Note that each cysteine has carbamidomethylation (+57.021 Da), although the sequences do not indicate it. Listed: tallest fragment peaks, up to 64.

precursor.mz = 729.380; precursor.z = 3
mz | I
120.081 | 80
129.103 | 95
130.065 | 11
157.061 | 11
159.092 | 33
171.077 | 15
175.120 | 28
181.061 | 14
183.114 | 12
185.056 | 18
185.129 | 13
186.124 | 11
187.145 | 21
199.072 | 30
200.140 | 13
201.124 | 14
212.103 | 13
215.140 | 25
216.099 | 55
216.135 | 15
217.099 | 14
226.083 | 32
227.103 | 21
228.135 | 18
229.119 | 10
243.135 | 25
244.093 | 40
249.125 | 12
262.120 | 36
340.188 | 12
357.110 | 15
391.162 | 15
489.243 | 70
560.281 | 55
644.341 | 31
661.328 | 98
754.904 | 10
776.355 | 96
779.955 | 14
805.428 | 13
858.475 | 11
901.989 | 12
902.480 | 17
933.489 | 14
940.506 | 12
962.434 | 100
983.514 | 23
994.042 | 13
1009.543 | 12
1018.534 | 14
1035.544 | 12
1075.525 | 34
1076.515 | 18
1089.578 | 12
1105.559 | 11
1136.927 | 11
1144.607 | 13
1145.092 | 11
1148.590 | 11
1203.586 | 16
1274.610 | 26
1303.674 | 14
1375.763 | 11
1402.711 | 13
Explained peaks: y1+ 175.120, y4+ 489.243, y5+ 560.281, y6+ 661.328, y7+ 776.355, y8+ 962.434, y9+ 1075.525, y10+ 1203.586, y11+ 1274.610, y12+ 1402.711, b1+ 171.077, imm W 159.092
Assignment: (+42.01)-QVDGKTIKAQIWDTAGQER - 95%
Calculated mass: 2185.1127 Da; Matched intensity: 36%; Backbone bonds with an ion: 11 of 18; Precursor neutral mass: 2185.118 Da

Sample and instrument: The analysed material came from Homo sapiens. Fragmentation was carried out by HCD.